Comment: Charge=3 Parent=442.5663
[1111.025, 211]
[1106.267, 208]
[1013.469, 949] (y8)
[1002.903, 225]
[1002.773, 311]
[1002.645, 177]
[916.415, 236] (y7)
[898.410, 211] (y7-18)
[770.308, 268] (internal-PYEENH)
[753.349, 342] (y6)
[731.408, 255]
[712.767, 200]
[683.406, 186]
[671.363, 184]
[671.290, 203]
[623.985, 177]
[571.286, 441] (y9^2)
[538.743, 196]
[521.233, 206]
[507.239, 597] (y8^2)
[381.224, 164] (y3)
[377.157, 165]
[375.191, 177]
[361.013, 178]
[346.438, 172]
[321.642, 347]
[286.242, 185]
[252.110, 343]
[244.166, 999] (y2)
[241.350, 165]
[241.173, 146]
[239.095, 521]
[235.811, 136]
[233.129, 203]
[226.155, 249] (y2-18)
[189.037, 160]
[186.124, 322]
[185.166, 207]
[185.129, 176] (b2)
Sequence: AIKPYEENHPK, high
Formula: C60H92N16O18
Calculated mass: 1324.6776 Da
Error: -0.4 ppm
Cleavages seen: 6 of 10
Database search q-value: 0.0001
Protein match: Signal transduction protein MDG1 (MDG1, P53885)
Position in protein: 195-205
Organism: Saccharomyces cerevisiae

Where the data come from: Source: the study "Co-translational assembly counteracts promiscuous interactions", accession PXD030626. The biological source of the sample is Saccharomyces cerevisiae. Sample conditions: material: affinity pull-down eluate. The digest was prepared with trypsin. Analysis was carried out on Orbitrap Fusion Lumos. Peaks come from MaxQuant's processed lists, in which most multiply charged fragments are given as 1+.